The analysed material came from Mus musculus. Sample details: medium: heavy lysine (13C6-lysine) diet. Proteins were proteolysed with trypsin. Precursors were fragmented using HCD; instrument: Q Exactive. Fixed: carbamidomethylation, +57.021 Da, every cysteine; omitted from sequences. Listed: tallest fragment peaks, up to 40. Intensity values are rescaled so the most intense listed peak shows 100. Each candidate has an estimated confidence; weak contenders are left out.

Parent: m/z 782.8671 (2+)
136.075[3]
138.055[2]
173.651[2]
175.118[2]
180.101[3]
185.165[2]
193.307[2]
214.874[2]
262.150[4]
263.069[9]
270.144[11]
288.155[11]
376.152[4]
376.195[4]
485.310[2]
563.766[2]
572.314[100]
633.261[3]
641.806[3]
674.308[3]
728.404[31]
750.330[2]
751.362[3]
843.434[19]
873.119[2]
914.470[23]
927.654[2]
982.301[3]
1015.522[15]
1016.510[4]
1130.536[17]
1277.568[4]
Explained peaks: {"y1": 175.118, "y2": 262.150, "internal M[+15.9949]D": 263.069, "b3-18": 270.144, "b3": 288.155, "internal LM[+15.9949]D": 376.152, "y3": 376.195, "y5": 572.314, "b6-18": 633.261, "y7": 728.404, "y8": 843.434, "y9": 914.470, "y10": 1015.522, "y11": 1130.536, "y12": 1277.568}
Candidate sequences:
1. SSLM[+15.9949]DTADGVPVNSR: 99%
Mods: oxidation on M4 | Explained intensity: 85% | Backbone bonds with an ion: 10 of 14 | Protein: Disco-interacting protein 2 homolog B (Dip2b, Q3UH60) | Position in protein: 255-269 | Species: Mus musculus | Measured neutral mass: 1563.720 Da